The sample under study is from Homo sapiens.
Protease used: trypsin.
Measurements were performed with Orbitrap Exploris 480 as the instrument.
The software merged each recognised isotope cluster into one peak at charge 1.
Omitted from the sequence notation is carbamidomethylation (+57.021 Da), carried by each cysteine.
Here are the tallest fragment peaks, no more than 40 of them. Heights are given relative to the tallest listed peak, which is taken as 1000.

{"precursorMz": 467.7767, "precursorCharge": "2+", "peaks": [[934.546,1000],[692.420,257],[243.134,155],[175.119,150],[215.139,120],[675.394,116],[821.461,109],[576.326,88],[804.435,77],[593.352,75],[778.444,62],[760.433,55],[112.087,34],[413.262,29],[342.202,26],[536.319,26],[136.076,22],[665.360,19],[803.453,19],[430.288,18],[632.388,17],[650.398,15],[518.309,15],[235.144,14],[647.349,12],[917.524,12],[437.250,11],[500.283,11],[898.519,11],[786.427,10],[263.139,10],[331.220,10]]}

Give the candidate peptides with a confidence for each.
LEVYVRR
Certainty: 99%

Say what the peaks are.
imm(R-NH3) (112.087), imm(Y) (136.076), y1 (175.119), a2 (215.139), internal VY-CO (235.144), b2 (243.134), internal VY (263.139), y2 (331.220), b3 (342.202), y3-NH3 (413.262), y3 (430.288), internal VYVR (518.309), y4-NH3 (576.326), y4 (593.352), y5-NH3 (675.394), y5 (692.420), b6 (760.433), y6-H2O (803.453), y6-NH3 (804.435), y6 (821.461), parent (934.546)

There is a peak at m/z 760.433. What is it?
The ion b6 accounts for m/z 760.433: the first 6 residues (LEVYVR), charge 1+.

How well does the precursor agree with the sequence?
Since the calculated m/z is 467.7771, the error works out to -0.8 ppm.

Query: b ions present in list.
b2, b3 and b6.

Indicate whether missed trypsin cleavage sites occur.
Missed sites: 1, after R6.